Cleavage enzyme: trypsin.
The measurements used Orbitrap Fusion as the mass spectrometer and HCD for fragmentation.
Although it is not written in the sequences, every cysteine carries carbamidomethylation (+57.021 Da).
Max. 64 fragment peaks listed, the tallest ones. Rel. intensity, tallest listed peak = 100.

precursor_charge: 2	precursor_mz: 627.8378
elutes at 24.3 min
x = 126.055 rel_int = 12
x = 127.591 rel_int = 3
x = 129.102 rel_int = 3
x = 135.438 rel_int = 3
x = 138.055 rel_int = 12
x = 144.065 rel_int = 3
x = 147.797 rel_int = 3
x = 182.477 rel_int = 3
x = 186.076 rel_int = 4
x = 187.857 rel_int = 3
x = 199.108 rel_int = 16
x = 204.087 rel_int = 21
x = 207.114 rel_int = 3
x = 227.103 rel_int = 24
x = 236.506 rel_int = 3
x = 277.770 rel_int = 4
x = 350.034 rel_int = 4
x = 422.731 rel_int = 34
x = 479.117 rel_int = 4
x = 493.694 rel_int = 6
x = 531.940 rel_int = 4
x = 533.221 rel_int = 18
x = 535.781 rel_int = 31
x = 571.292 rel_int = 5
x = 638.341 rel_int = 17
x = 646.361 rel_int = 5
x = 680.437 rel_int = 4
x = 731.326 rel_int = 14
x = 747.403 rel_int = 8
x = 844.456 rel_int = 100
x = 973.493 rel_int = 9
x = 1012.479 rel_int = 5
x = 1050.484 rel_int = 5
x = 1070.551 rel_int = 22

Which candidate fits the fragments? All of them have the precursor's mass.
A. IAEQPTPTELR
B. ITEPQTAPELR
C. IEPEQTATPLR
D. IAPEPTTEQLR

Result: D, IAPEPTTEQLR. Ion types: b and y; matched: 3 for A, 1 for B, 1 for C and 8 for D.

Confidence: confident
Fragment matches: 199.108 PT internal, 227.103 PE internal, 422.731 y7(2+), 535.781 y9(2+), 571.292 y10(2+), 646.361 y5, 747.403 y6, 844.456 y7, 973.493 y8, 1070.551 y9